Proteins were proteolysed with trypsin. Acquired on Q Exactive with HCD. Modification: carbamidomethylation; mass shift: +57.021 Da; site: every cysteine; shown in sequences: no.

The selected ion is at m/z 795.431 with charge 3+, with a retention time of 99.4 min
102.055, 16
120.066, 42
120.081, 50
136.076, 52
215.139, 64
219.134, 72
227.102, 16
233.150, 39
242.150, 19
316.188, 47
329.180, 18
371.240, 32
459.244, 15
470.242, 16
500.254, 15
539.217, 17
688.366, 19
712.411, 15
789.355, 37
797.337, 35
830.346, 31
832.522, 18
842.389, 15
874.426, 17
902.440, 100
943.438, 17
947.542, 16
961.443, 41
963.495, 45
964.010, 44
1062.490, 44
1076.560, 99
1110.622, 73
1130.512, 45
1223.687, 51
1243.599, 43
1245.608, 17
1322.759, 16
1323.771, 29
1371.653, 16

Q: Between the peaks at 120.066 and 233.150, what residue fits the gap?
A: The two peaks differ by 113.084; this matches leucine or isoleucine (L/I), residue mass 113.084.

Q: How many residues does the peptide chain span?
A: Peptide length = 21 residues.

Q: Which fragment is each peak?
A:
ion	m/z
y_1	120.066
y_2	233.150
y_4	459.244
y_8	874.426
y_9	961.443
y_10	1062.490
b_7	832.522
b_8	947.542
b_9	1110.622
b_10	1223.687
b_11	1322.759
b_12^2+	712.411
b_19^2+	1076.560
y_9-H2O	943.438
a_1	102.055
a_2	215.139
internal PE	227.102
imm. Y	136.076

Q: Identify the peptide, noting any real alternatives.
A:
1. ELLLHLIDYLVTSDGKDPEIT: 90%

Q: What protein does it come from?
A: Carboxypeptidase M (CPM, P14384), residues 91 to 111.